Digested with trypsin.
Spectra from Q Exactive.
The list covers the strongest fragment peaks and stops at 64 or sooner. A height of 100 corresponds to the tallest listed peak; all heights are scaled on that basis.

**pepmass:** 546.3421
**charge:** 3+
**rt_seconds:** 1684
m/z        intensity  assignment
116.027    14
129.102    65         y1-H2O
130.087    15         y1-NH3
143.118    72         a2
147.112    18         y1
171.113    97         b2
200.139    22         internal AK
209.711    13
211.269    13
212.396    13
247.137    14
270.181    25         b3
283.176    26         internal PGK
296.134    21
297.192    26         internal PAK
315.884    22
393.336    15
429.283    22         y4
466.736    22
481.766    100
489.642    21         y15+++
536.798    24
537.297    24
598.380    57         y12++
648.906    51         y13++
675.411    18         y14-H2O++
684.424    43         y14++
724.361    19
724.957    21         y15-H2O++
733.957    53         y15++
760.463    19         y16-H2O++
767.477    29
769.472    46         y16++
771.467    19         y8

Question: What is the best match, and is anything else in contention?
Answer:
  VAVATPAKKAAVTPGKK, probability 99%